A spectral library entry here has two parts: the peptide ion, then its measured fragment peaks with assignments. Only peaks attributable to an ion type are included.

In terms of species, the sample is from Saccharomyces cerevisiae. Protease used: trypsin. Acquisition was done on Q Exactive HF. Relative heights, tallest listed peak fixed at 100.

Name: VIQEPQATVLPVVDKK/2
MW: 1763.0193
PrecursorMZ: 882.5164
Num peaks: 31
129.102 30 y1-H2O
147.113 13 y1
185.164 58 a2
197.128 11 internal PV
213.159 37 b2
226.118 48 internal PQ
230.113 20 internal QE-CO
240.097 17 internal QE-H2O
242.149 14 internal IQ
258.108 62 internal QE
275.207 28 y2
296.196 12 internal PVV
297.155 31 internal PQA
341.217 54 b3
371.192 10 internal IQE
390.234 16 y3
398.203 13 internal PQAT
411.223 21 internal PVVD
470.260 15 b4
489.303 17 y4
497.270 14 internal PQATV
539.318 23 internal PVVDK
610.354 20 internal PQATVL
647.888 25 y12^2
685.422 100 y6
798.507 36 y7
897.576 17 y8
998.622 31 y9
1069.660 33 y10
1294.771 91 y12
1423.817 10 y13
Certainty: 0.99

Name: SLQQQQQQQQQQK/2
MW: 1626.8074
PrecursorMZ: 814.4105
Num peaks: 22
129.102 27 y1-H2O
130.087 21 y1-NH3
147.113 33 y1
173.128 100 a2
201.123 44 b2
257.124 91 internal QQ
257.158 21 y2-H2O
258.146 27 y2-NH3
275.172 25 y2
329.181 32 b3
386.203 39 y3-NH3
403.230 21 y3
514.262 27 y4-NH3
531.288 22 y4
642.318 29 y5-NH3
659.346 27 y5
770.375 26 y6-NH3
787.399 26 y6
898.438 39 y7-NH3
915.459 26 y7
1026.494 34 y8-NH3
1043.527 25 y8
Certainty: 0.99